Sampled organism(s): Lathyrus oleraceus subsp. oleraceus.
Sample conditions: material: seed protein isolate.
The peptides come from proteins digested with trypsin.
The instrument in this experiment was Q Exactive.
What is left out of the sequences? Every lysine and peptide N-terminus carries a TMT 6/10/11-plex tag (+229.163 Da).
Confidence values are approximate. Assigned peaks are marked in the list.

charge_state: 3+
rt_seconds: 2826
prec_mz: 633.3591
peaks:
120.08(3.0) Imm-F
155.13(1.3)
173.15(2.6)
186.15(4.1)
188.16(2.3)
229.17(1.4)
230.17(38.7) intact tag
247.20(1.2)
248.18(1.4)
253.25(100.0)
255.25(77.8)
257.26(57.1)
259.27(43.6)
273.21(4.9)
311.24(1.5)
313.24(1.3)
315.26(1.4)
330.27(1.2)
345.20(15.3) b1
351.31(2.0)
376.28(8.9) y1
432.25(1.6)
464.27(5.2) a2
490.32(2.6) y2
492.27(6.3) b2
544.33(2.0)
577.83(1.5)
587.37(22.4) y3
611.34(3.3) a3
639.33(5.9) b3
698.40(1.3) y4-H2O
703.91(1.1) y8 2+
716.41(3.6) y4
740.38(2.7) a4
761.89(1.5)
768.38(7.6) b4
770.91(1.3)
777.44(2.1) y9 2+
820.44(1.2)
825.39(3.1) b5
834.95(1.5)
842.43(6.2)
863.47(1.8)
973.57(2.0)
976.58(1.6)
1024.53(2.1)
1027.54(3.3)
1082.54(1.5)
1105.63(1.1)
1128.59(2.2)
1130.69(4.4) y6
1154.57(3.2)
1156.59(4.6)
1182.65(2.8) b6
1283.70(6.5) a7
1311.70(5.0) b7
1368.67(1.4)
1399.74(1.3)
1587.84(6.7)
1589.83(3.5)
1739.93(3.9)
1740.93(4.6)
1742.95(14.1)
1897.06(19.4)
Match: DFFEGKEPNK (confident)
Mods: only the fixed ones
Theoretical neutral mass: 1897.0554 Da
Error: +0.0 ppm
Matched intensity: 28%
Residues whose order the peaks leave open: none